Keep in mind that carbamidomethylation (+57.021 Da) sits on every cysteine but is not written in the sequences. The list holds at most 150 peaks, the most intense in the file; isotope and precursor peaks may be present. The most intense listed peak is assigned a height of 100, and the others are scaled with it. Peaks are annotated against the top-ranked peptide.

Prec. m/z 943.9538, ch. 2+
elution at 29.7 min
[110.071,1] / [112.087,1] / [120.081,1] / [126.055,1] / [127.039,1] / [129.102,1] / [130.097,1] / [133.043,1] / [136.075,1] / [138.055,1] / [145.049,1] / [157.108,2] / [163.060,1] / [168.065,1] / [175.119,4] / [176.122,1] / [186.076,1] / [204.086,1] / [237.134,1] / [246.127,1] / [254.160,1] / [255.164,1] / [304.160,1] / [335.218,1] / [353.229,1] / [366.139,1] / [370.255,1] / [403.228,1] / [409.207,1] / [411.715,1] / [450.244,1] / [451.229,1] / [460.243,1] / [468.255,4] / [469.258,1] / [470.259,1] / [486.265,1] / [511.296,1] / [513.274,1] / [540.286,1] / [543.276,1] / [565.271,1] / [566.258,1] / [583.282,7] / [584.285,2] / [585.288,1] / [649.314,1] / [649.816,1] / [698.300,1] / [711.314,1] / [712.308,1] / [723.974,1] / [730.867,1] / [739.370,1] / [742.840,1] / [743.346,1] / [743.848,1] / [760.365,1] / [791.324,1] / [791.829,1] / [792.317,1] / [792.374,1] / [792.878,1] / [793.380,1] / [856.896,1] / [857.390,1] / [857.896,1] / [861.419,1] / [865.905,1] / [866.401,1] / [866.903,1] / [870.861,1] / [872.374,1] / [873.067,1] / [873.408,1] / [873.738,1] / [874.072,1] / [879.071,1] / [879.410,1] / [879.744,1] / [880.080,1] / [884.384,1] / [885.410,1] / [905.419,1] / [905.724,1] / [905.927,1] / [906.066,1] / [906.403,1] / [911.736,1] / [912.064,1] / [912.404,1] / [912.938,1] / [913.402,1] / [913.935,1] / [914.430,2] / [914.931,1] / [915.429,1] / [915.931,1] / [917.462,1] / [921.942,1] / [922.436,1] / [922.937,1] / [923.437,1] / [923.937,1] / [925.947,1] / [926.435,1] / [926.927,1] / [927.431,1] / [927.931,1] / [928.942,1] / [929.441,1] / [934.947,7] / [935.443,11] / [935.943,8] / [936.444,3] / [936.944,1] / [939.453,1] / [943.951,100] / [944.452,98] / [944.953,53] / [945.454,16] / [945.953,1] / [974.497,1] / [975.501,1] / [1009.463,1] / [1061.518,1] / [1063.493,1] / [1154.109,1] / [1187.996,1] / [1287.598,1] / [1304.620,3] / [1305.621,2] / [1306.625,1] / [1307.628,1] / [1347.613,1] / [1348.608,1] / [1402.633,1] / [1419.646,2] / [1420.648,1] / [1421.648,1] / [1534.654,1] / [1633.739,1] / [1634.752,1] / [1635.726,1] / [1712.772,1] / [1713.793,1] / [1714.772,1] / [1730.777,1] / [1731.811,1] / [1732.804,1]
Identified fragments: 110.071 is imm. H | 112.087 is imm. R-NH3 | 136.075 is imm. Y | 157.108 is y1-H2O | 175.119 is y1 | 176.122 is y1 isotope | 237.134 is b2-NH3 | 254.160 is b2 | 255.164 is b2 isotope | 304.160 is y2 | 335.218 is b3-H2O | 353.229 is b3 | 403.228 is y3 | 450.244 is b4-H2O | 451.229 is b4-NH3 | 468.255 is b4 | 469.258 is b4 isotope | 470.259 is b4 2nd isotope | 540.286 is y4 | 543.276 is y9-H2O++ | 565.271 is b5-H2O | 566.258 is b5-NH3 | 583.282 is b5 | 584.285 is b5 isotope | 585.288 is b5 2nd isotope | 742.840 is b14++ | 743.346 is b14++ isotope | 743.848 is b14++ 2nd isotope | 760.365 is y6 | 792.374 is b15++ | 792.878 is b15++ isotope | 793.380 is b15++ 2nd isotope | 856.896 is b16++ | 857.390 is b16++ isotope | 857.896 is b16++ 2nd isotope | 861.419 is y7 | 865.905 is y16++ | 866.401 is y16++ isotope | 866.903 is y16++ 2nd isotope | 934.947 is precursor-H2O++ | 935.443 is precursor-NH3++ | 935.943 is precursor-NH3++ isotope | 936.444 is precursor-NH3++ 2nd isotope | 936.944 is precursor-NH3++ 3rd isotope | 943.951 is precursor++ | 944.452 is precursor++ isotope | 944.953 is precursor++ 2nd isotope | 945.454 is precursor++ 3rd isotope | 974.497 is y8 | 975.501 is y8 isotope | 1009.463 is b10-NH3 | 1287.598 is y12-NH3 | 1304.620 is y12 | 1305.621 is y12 isotope | 1306.625 is y12 2nd isotope | 1307.628 is y12 3rd isotope | 1347.613 is b13 | 1348.608 is b13 isotope | 1419.646 is y13 | 1420.648 is y13 isotope | 1421.648 is y13 2nd isotope | 1633.739 is y15 | 1634.752 is y15 isotope | 1712.772 is b16
First choice: RPVDDGGSEITGYHVER
Certainty: 99%
Mods: none | Protein: Titin (TTN, Q8WZ42) | Location: 21521-21537 | Protein's organism: Homo sapiens

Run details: The material is from Homo sapiens. Conditions of this sample: method: strong cation exchange fractionation; extract: strong cation exchange peptide fraction; fraction: SCX fraction 5. Proteolysis was carried out with trypsin. Fragmented by HCD.